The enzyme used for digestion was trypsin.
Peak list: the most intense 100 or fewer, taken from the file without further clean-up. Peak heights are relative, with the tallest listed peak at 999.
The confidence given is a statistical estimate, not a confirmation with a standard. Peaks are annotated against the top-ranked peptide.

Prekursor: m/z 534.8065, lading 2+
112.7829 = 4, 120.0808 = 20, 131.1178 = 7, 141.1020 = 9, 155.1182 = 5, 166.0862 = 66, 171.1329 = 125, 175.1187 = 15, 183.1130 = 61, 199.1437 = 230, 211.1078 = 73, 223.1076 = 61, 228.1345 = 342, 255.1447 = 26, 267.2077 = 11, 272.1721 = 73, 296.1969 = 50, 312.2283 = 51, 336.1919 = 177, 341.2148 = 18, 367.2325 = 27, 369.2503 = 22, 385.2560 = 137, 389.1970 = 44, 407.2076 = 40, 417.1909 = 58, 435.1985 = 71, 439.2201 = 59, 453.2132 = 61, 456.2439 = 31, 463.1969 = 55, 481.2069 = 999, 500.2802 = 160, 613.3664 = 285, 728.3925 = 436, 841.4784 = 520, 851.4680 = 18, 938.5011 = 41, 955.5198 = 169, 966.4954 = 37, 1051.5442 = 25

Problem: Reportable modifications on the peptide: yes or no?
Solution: No.

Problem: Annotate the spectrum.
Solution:
m/z 175.1187: y_1
m/z 272.1721: y_2
m/z 385.2560: y_3
m/z 500.2802: y_4
m/z 613.3664: y_5
m/z 728.3925: y_6
m/z 841.4784: y_7
m/z 955.5198: y_8
m/z 228.1345: b_2
m/z 341.2148: b_3
m/z 456.2439: b_4
m/z 255.1447: y_2-NH3
m/z 938.5011: y_8-NH3
m/z 211.1078: b_2-NH3
m/z 439.2201: b_4-NH3

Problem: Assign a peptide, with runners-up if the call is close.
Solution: LNLDLDLPR
Certainty: probable, 90%
Other contenders: LNIDLDLPR (outside chance, 10%)
The I/L forms fit the peaks equally well.

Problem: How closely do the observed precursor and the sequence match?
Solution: The error is +0.9 ppm relative to the theoretical m/z of 534.8060.

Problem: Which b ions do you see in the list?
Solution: b2, b3 and b4.

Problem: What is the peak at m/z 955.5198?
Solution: The identity of the m/z 955.5198 peak is y_8: the last 8 residues (NLDLDLPR), charge 1+.